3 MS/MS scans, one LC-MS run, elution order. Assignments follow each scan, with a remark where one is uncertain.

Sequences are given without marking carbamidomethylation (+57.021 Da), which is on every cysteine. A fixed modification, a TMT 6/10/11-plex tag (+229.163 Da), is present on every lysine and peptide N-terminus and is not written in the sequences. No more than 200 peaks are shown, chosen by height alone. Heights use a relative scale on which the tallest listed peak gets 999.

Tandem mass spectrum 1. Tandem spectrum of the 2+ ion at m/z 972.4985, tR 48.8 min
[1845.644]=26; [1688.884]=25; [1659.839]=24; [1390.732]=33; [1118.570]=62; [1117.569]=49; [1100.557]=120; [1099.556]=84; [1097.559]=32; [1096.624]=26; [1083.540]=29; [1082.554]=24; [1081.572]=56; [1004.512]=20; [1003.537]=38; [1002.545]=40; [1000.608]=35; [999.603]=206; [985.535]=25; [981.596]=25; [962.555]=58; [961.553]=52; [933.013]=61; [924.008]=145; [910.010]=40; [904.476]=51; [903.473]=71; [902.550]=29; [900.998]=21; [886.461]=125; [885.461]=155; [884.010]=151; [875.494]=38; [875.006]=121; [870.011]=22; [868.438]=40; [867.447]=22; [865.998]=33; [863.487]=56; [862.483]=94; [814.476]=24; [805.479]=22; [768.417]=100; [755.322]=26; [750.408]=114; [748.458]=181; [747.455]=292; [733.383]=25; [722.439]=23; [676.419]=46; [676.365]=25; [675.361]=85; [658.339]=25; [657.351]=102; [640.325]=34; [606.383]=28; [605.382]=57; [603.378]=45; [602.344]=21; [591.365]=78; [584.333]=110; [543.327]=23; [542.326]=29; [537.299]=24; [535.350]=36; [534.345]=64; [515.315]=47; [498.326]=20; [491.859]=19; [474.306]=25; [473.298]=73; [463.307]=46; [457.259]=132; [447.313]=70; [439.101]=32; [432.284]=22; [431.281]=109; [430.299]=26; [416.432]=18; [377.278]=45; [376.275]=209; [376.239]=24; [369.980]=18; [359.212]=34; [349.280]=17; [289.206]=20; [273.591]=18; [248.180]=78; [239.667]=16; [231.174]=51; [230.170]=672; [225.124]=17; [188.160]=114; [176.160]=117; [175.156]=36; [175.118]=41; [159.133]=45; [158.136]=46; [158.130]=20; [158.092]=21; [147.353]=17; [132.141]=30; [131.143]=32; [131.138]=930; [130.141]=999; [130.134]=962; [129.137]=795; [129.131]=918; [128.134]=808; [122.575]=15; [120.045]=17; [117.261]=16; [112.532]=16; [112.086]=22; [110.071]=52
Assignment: S[Phospho]RSDIDVN[Deamidated]AAASAK (confidence 90%)
Mods: phosphorylation on S1 and deamidation on N8
Monoisotopic mass: 1942.9767 Da
Explained intensity: 67%
From protein: CLIP-associating protein 1 (CLASP1, Q7Z460)
Ion assignments: 112.09 -> imm R-NH3, 128.13 -> reporter, 129.13 -> reporter, 129.14 -> reporter, 130.13 -> reporter, 130.14 -> reporter, 131.14 -> reporter, 131.14 -> reporter, 132.14 -> reporter M+1, 230.17 -> intact tag, 231.17 -> intact tag M+1, 376.28 -> y1, 377.28 -> y1 M+1, 447.31 -> y2, 534.35 -> y3, 535.35 -> y3 M+1, 542.33 -> b3-H3PO4, 605.38 -> y4, 606.38 -> y4 M+1, 657.35 -> b4-H3PO4, 676.42 -> y5, 747.46 -> y6, 748.46 -> y6 M+1, 755.32 -> b4, 862.48 -> y7, 863.49 -> y7 M+1, 885.46 -> b6-H3PO4, 886.46 -> b6-H3PO4 M+1, 961.55 -> y8, 962.56 -> y8 M+1, 1099.56 -> b8-H3PO4

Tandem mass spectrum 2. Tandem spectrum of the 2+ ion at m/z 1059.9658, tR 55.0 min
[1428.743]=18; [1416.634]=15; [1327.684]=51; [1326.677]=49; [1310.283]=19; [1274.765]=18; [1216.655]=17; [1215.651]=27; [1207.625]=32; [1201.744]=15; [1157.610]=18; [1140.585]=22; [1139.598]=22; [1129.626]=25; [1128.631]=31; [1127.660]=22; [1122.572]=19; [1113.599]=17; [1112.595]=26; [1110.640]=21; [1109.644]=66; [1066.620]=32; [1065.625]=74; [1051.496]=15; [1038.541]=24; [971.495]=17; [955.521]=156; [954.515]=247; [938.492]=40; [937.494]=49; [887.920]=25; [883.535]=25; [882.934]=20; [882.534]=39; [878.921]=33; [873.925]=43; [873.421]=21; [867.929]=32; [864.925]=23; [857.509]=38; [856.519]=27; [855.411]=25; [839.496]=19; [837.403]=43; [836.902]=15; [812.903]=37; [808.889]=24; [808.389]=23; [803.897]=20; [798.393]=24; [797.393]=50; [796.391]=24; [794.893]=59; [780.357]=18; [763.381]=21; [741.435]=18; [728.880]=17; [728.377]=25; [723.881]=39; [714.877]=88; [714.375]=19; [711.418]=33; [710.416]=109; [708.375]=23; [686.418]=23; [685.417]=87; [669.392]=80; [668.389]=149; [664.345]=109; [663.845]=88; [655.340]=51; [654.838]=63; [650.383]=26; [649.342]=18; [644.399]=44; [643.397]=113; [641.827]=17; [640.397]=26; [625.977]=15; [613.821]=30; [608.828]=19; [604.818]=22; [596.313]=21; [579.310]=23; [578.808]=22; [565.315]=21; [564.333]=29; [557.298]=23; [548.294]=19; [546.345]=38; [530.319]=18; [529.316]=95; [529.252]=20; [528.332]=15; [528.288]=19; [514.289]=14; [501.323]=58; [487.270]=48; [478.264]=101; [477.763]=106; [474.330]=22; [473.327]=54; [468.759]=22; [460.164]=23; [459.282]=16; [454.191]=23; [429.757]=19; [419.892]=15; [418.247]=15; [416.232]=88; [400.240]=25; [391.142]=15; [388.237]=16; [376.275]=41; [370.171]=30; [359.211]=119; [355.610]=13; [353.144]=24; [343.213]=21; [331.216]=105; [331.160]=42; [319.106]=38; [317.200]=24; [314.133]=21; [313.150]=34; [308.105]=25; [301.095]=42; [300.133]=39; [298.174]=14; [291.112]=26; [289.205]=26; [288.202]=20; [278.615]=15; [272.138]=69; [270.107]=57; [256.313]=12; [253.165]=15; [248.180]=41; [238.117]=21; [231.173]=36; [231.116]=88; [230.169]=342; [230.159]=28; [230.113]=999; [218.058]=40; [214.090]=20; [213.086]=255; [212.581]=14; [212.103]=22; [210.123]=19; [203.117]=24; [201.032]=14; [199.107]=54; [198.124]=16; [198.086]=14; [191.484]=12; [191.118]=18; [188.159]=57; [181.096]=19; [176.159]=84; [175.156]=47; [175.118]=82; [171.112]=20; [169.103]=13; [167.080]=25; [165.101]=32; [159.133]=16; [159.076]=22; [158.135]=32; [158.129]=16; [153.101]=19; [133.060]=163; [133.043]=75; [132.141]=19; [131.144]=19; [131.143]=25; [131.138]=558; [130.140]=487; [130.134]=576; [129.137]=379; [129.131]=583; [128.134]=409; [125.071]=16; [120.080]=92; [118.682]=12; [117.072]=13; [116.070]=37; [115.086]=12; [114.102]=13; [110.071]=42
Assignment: EGLRPGDTTST[Phospho]FCGTPN (confidence 45%) or EGLRPGDTTS[Phospho]TFCGTPN (confidence 40%) or EGLRPGDTTSTFCGT[Phospho]PN (confidence 5%)
From protein: Protein kinase C iota type (PRKCI, P41743)
Ion assignments, taking the likeliest candidate: 120.08 -> imm F, 128.13 -> reporter, 129.13 -> reporter, 129.14 -> reporter, 130.13 -> reporter, 130.14 -> reporter, 131.14 -> reporter, 131.14 -> reporter, 131.14 -> reporter, 132.14 -> reporter M+1, 133.04 -> imm C(cam), 133.06 -> y1, 159.08 -> int. GT, 171.11 -> int. GL, 181.10 -> int. TP-H2O, 199.11 -> int. TP, 212.10 -> y2-H2O, 213.09 -> y2-NH3, 214.09 -> y2-NH3 M+1, 218.06 -> int. CG, 230.11 -> y2, 230.17 -> intact tag, 231.12 -> y2 M+1, 231.17 -> intact tag M+1, 270.11 -> int. PGD, 301.10 -> int. CGT-H2O, 308.11 -> int. FC, 313.15 -> y3-H2O, 314.13 -> y3-NH3, 319.11 -> int. CGT, 331.16 -> y3, 331.22 -> a1, 359.21 -> b1, 370.17 -> y4-H2O, 388.24 -> a2, 416.23 -> b2, 501.32 -> a3, 528.29 -> b8^2, 529.32 -> b3, 530.32 -> b3 M+1, 578.81 -> b9^2, 579.31 -> b9^2 M+1, 663.85 -> b11-H3PO4^2, 664.35 -> b11-H3PO4^2 M+1, 668.39 -> b4-NH3, 669.39 -> b4-NH3 M+1, 685.42 -> b4, 686.42 -> b4 M+1, 839.50 -> b6, 937.49 -> b7-NH3, 938.49 -> b7-NH3 M+1, 954.52 -> b7, 955.52 -> b7 M+1, 1038.54 -> b8-NH3, 1326.68 -> b11-H3PO4, 1327.68 -> b11-H3PO4 M+1

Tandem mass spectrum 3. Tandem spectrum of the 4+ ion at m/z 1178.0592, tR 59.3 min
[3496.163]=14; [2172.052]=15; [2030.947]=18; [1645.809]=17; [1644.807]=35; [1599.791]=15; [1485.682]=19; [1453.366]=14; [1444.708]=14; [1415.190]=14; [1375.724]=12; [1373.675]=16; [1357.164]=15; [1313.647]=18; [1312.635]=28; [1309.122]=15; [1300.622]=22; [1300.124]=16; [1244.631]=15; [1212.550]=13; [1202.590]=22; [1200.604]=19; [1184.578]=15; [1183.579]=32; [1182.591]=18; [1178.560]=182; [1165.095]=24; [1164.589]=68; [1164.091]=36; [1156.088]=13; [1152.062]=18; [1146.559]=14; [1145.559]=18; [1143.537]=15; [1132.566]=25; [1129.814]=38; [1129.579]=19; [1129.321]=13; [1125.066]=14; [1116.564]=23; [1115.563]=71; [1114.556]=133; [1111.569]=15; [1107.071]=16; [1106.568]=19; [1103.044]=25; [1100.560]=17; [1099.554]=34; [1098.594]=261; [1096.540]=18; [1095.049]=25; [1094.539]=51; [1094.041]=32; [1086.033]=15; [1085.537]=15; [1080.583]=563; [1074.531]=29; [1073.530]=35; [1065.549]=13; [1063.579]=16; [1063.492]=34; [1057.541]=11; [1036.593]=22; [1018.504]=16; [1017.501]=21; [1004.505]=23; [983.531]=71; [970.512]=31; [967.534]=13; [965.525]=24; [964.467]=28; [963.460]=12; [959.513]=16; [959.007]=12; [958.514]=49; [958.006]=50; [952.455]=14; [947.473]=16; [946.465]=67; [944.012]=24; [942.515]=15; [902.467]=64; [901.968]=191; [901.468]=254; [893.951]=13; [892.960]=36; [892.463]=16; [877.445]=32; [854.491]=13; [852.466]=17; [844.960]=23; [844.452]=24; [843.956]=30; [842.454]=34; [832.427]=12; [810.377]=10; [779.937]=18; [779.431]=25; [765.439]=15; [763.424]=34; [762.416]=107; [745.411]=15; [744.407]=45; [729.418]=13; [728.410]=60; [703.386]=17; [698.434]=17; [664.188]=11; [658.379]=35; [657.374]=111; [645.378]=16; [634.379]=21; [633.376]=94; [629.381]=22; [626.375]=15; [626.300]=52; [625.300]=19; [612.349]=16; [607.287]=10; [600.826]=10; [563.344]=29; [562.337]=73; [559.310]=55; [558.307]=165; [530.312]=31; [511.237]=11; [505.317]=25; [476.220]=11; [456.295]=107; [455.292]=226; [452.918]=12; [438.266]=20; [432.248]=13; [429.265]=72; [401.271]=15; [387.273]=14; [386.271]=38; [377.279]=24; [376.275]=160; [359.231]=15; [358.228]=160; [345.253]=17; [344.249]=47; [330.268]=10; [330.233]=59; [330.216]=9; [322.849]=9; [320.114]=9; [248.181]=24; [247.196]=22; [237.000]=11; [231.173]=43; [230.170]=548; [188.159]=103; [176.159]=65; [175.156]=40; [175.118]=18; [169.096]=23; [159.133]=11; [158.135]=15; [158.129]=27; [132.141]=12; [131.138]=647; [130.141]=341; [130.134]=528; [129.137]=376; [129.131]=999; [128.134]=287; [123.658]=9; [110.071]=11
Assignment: QAEVANQETKEDLPAENGETKT[Phospho]EES[Phospho]PASDEAGEK as its M+1 isotope (confidence 25%) or QAEVANQETKEDLPAENGET[Phospho]KTEES[Phospho]PASDEAGEK as its M+1 isotope (confidence 25%) or QAEVANQETKEDLPAEN[Deamidated]GET[Phospho]KT[Phospho]EESPASDEAGEK (confidence 20%) or QAEVANQETKEDLPAENGETKTEES[Phospho]PAS[Phospho]DEAGEK as its M+1 isotope (confidence 20%)
From protein: Non-histone chromosomal protein HMG-14 (HMGN1, P05114)
Ion assignments, taking the likeliest candidate: 128.13 -> reporter, 129.13 -> reporter, 129.14 -> reporter, 130.13 -> reporter, 130.14 -> reporter, 131.14 -> reporter, 132.14 -> reporter M+1, 230.17 -> intact tag, 231.17 -> intact tag M+1, 330.23 -> a1, 358.23 -> b1, 359.23 -> b1 M+1, 376.28 -> y1, 377.28 -> y1 M+1, 401.27 -> a2, 429.27 -> b2, 505.32 -> y2, 530.31 -> a3, 558.31 -> b3, 559.31 -> b3 M+1, 562.34 -> y3, 563.34 -> y3 M+1, 629.38 -> a4, 633.38 -> y4, 634.38 -> y4 M+1, 645.38 -> int. GETK, 657.37 -> b4, 658.38 -> b4 M+1, 728.41 -> b5, 729.42 -> b5 M+1, 744.41 -> y5-H2O, 745.41 -> y5-H2O M+1, 762.42 -> y5, 763.42 -> y5 M+1, 779.43 -> b10^2, 779.94 -> b10^2 M+1, 842.45 -> b6, 843.96 -> b11^2, 844.45 -> b11^2 M+1, 844.96 -> b11^2 M+2, 877.45 -> y6, 892.46 -> b12-H2O^2, 892.96 -> b12-NH3^2, 901.47 -> b12^2, 901.97 -> b12^2 M+1, 902.47 -> b12^2 M+2, 942.52 -> a7, 946.47 -> y7-H2O, 947.47 -> y7-H2O M+1, 958.01 -> b13^2, 958.51 -> b13^2 M+1, 964.47 -> y7, 970.51 -> b7, 1017.50 -> y8-H2O, 1018.50 -> y8-H2O M+1, 1099.55 -> b8, 1100.56 -> b8 M+1, 1106.57 -> b16^2, 1107.07 -> b16^2 M+1, 1114.56 -> y9-H2O, 1115.56 -> y9-H2O M+1, 1116.56 -> y9-H2O M+2, 1132.57 -> y9, 1182.59 -> b9-H2O, 1183.58 -> b9-NH3, 1184.58 -> b9-NH3 M+1, 1200.60 -> b9

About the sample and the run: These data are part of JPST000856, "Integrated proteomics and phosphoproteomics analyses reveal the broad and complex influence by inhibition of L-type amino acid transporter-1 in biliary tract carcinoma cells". The material is from Homo sapiens. Sample details: strain: KKU-100; material: biliary tract cancer cells; extract: IMAC phosphopeptide enrichment. The peptides come from proteins digested with trypsin. The measurements were made on Q Exactive.